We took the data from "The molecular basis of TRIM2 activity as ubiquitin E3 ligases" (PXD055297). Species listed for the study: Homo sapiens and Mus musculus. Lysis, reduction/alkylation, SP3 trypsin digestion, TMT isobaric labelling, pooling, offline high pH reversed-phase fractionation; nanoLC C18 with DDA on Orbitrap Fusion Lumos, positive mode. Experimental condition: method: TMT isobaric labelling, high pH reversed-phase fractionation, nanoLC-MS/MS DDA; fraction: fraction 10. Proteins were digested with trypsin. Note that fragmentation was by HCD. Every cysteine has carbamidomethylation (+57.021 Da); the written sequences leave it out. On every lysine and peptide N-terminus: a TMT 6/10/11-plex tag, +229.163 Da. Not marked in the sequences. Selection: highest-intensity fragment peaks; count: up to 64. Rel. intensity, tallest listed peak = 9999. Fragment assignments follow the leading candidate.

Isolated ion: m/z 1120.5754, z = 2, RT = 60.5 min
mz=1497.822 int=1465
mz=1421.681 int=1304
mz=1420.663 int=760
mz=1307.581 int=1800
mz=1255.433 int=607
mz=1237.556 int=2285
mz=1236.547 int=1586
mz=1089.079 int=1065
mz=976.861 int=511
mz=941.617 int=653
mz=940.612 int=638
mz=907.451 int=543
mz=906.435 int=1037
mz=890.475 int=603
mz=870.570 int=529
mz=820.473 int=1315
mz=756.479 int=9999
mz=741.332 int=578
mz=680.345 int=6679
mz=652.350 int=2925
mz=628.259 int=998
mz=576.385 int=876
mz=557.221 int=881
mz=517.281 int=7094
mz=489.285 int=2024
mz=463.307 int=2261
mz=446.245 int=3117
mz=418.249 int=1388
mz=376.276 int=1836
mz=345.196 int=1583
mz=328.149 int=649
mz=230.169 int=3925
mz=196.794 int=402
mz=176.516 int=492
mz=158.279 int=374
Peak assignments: y5-64 = 756.479; b3 = 517.281; b4 = 680.345; cleaved tag = 230.169; b2 = 446.245; a4 = 652.350; b9 isotope = 1237.556; y2 = 463.307; a3 = 489.285; y1 = 376.276; b10 = 1307.581; b9 = 1236.547; b1 = 345.196; a2 = 418.249; y5 = 820.473; b6 = 906.435; int. PETNDA = 628.259; int. PETND = 557.221; y3 = 576.385; b11 = 1420.663; int. PET = 328.149
Candidate sequences:
1. DTAYPETNDAIPM(ox)ISK (prob. 0.99)
Calculated mass: 2239.1448 Da
Share of listed intensity explained: 85%
Bonds covered: 11 of 15
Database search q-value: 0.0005
Residues the ladder does not order: P5-E6, T7-D9, P12-M13